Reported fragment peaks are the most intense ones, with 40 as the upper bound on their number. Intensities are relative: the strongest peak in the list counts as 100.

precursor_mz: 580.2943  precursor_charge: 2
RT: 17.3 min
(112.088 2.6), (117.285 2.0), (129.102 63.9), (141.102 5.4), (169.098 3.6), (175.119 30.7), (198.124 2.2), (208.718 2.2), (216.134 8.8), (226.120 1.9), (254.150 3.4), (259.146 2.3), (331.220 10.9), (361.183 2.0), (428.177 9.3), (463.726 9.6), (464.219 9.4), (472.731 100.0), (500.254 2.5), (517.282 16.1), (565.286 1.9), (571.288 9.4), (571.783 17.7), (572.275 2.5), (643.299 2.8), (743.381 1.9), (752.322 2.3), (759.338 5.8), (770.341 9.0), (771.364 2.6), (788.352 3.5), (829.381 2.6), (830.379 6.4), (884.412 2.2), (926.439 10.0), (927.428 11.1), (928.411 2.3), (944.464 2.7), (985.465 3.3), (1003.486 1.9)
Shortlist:
#1 SKPAGSDGERR | very likely, 90%
Mods: none
Intensity explained: 73%
Backbone bonds with an ion: 4 of 10
Species: Homo sapiens
Observed mass: 1158.574 Da
Ion assignments: 175.119 is y1 +R, 331.220 is y2 +R, 517.282 is y4 +GE, 944.464 is y9, 472.731 is y9^2, 216.134 is b2 +SK, 643.299 is b7, 829.381 is b9 +GE, 985.465 is b10 +R, 500.254 is y4-NH3, 759.338 is y7-NH3, 830.379 is y8-NH3, 926.439 is y9-H2O, 927.428 is y9-NH3, 463.726 is y9-H2O^2, 464.219 is y9-NH3^2, 198.124 is b2-H2O, 571.288 is p-H2O^2, 571.783 is p-NH3^2, 141.102 is PA-CO internal, 169.098 is PA internal, 226.120 is PAG internal, 428.177 is PAGSD internal, 112.088 is Imm-R-NH3

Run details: This sample is of Homo sapiens origin. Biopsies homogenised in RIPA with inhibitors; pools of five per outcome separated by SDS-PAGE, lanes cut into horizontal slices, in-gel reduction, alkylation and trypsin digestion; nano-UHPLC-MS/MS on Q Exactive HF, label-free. Conditions of this sample: run type: fraction series; material: kidney cortex biopsy, pooled; fraction: gel slice 07. Digestion: trypsin. These spectra were measured on Q Exactive HF.